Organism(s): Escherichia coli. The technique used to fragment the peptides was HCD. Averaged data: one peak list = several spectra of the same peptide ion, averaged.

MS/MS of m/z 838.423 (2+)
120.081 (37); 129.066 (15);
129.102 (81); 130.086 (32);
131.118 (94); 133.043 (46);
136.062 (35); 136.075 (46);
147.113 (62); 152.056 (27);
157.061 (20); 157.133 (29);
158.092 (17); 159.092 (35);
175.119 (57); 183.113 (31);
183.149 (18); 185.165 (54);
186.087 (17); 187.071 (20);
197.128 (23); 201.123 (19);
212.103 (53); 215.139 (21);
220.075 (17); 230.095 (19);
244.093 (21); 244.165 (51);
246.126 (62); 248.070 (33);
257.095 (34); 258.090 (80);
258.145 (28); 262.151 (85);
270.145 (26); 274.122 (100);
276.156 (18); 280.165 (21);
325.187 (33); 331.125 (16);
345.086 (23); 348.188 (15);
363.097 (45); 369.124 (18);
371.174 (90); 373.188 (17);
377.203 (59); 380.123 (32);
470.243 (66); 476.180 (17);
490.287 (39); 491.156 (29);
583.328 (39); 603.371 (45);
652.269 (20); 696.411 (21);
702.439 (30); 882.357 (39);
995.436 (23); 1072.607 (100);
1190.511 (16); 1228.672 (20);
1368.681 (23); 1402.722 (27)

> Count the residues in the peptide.
Length: 14 residues.

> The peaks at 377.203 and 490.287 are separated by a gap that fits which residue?
Delta = 113.084; match: leucine or isoleucine (L/I) (residue mass 113.084).

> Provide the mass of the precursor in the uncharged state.
A neutral mass of 1674.831 Da follows from (m/z − 1.00728) × 2.

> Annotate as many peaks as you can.
147.113 = y1 +K, 276.156 = y2 +E, 377.203 = y3 +T, 490.287 = y4 +L, 603.371 = y5 +L, 702.439 = y6 +V, 1072.607 = y9 +PC(+57.02)I, 1402.722 = y12 +SDQ, 274.122 = b2 +IC(+57.02), 476.180 = b4 +SD, 129.102 = y1-H2O, 130.086 = y1-NH3, 258.145 = y2-H2O, 246.126 = a2, 331.125 = int(SDQ), 345.086 = int(C(+57.02)SD-H2O), 363.097 = int(C(+57.02)SD), 371.174 = int(PC(+57.02)I), 373.188 = int(C(+57.02)IV), 470.243 = int(PC(+57.02)IV), 491.156 = int(C(+57.02)SDQ), 583.328 = int(PC(+57.02)IVL), 696.411 = int(PC(+57.02)IVLL), 133.043 = immonium C(cam)

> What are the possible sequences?
IC(+57.02)SDQPC(+57.02)IVLLTEK
Match confidence: confident

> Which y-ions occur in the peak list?
y1, y2, y3, y4, y5, y6, y9 and y12.